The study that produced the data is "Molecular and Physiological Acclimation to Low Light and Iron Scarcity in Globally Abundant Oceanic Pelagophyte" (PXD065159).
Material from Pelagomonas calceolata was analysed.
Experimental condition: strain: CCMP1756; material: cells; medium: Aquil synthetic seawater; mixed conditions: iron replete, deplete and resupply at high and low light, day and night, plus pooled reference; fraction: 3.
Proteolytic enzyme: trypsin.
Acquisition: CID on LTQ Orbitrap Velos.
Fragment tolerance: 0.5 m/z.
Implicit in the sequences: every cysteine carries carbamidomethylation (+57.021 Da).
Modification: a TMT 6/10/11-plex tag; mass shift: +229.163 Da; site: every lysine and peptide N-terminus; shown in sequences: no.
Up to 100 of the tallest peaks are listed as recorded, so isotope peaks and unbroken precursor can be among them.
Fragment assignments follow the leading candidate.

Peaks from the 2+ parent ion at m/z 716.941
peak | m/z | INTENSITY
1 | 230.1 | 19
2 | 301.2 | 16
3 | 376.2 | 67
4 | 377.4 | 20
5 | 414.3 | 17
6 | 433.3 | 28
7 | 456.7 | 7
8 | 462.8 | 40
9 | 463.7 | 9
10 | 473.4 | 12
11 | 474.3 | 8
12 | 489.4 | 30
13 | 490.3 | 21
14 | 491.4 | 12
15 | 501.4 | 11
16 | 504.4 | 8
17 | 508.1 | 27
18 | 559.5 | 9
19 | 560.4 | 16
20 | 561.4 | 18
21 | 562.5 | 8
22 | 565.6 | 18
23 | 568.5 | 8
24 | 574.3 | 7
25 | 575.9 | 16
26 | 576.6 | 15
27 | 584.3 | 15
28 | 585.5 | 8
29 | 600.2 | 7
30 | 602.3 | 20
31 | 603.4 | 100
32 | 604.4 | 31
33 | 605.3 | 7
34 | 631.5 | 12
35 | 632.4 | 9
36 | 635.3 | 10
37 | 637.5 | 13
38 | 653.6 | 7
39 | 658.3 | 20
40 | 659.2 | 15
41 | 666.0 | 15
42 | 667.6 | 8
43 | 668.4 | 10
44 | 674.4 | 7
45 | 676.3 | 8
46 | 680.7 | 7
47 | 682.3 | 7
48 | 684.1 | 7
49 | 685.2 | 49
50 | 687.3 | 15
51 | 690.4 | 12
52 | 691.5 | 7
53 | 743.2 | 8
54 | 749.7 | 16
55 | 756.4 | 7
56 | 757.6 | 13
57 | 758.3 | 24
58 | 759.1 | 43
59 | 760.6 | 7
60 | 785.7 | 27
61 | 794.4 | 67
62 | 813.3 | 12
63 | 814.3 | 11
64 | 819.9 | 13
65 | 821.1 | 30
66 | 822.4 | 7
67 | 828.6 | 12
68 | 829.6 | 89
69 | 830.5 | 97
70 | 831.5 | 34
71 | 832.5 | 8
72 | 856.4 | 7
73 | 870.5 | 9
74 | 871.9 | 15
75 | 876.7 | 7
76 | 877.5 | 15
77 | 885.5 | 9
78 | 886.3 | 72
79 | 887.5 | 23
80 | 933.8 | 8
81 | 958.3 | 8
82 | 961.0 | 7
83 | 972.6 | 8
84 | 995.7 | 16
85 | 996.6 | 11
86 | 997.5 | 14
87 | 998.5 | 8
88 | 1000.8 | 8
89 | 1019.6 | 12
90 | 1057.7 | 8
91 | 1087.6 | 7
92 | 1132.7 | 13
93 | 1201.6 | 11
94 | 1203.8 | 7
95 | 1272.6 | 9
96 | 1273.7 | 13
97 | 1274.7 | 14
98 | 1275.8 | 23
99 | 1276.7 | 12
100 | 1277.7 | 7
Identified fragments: 376.2 y1 | 433.3 y2 | 603.4 y4 | 831.5 y6 | 1019.6 y8 | 1132.7 y9 | 301.2 b1 | 414.3 b2 | 501.4 b3 | 602.3 b4 | 830.5 b6 | 1057.7 b9 | 584.3 b4-H2O | 574.3 a4 | 972.6 a8 | 377.4 y1+i | 604.4 y4+i | 832.5 y6+i
Ranked matches:
  ALSTIDGIGK | almost certain
Calculated mass: 1431.8703 Da
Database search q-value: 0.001
Protein match: ABC1 atypical kinase-like domain-containing protein (PCAL00307_LOCUS4023, A0A7S4E483)
Order not shown by the fragments: I5-D6, G7-I8